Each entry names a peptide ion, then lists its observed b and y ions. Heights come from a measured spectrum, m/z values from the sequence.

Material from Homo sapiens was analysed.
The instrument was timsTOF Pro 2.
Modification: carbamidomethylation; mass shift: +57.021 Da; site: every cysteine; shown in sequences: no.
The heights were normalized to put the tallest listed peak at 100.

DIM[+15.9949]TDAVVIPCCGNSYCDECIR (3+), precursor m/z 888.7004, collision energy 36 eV
376.15 48 b3
663.27 33 b6
717.27 100 y11^2
762.33 50 b7
797.28 99 y12^2
845.81 53 y13^2
852.33 6 y6
861.40 47 b8
902.35 78 y14^2
951.88 83 y15^2
974.49 39 b9
1071.54 64 b10
1102.43 51 y8
1690.61 55 y13

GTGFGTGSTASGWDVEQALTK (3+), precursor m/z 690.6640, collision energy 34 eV
248.16 38 y2
361.24 45 y3
420.19 38 b5
432.28 25 y4
521.24 41 b6
545.28 50 y9^2
560.34 67 y5
573.79 31 y10^2
578.26 54 b7
617.31 53 y11^2
665.29 25 b8
689.38 100 y6
703.35 34 y13^2
766.34 31 b9
775.38 6 y15^2
788.45 62 y7
837.37 25 b10
903.48 24 y8
924.41 22 b11
956.46 8 y19^2
981.43 32 b12
1089.56 34 y9
1146.58 25 y10
1233.61 36 y11
1282.53 17 b14
1381.60 24 b15

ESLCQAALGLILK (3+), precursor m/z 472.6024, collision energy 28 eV
260.20 34 y2
373.28 37 y3
486.36 100 y4
543.39 60 y5
543.82 43 y10^2
618.26 50 b5
656.47 87 y6
689.29 25 b6
727.51 32 y7
798.54 23 y8

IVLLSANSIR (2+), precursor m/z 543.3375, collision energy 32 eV
213.16 42 b2
326.24 30 b3
375.24 36 y3
489.28 14 y4
560.32 97 y5
647.35 100 y6
760.43 51 y7
798.47 21 b8
873.52 83 y8
972.58 42 y9